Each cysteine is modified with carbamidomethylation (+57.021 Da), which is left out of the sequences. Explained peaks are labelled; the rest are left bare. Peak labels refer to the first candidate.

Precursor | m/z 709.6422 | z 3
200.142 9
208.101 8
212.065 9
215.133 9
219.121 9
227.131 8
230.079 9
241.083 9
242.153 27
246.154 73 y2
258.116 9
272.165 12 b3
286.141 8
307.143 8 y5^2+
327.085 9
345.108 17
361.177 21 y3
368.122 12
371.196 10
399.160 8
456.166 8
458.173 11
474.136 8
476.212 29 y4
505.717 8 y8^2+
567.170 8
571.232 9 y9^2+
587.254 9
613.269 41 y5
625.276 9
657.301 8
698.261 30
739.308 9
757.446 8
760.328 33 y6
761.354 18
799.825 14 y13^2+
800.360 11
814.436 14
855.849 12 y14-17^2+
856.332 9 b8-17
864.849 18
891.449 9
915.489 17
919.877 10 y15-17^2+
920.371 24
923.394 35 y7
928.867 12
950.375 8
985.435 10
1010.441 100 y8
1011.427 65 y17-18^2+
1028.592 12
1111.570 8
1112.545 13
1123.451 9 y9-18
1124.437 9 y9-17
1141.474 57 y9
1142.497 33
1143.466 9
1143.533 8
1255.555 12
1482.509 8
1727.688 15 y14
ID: SALQEDDNLMSYFHDDAR (prob. 99%)
Mods: none; Monoisotopic mass: 2125.9011 Da; Measured neutral mass: 2125.905 Da

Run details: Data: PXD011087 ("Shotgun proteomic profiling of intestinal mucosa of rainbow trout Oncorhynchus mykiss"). The sample was obtained from Oncorhynchus mykiss. Recorded for this sample: material: posterior intestinal mucosa; treatment: Yersinia ruckeri biotype 2 (A7959-11) bath exposure; time: 3 days post exposure; extract: FASP tryptic digest. The enzyme used for digestion was trypsin. The spectra were recorded on TripleTOF 5600.